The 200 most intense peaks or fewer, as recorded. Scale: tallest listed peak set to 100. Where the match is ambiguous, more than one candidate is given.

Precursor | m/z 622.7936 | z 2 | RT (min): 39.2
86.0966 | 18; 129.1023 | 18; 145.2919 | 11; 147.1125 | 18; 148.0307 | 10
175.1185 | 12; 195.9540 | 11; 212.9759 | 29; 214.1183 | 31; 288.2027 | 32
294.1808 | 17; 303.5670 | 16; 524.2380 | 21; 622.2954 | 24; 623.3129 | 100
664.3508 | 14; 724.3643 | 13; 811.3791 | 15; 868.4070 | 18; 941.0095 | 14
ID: VNYGSSIN(deam)DFK (prob. 95%)
Mods: deamidation on N8
Molecular formula: C55H81N13O20
Precursor mass error: +0.5 ppm
Share of listed intensity explained: 38%
Cleavages seen: 7 of 10
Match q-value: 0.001
Source protein: Beta-galactosidase (GLB1, Q58D55)
Observed mass: 1243.573 Da
Annotated peaks:
  86.0966 imm. L/I
  129.1023 y1-H2O
  147.1125 y1
  214.1183 b2
  294.1808 y2
  524.2380 y4
  724.3643 y6
  811.3791 y7
  868.4070 y8

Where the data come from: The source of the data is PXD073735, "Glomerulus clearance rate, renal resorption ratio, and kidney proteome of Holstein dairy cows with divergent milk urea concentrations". Sample source (organism): Bos taurus. Experimental condition: strain: German Holstein; material: kidney cortex and medulla; medium: total mixed ration, 15% crude protein. The protein sample was treated with trypsin for digestion. Data acquired on Q Exactive HF.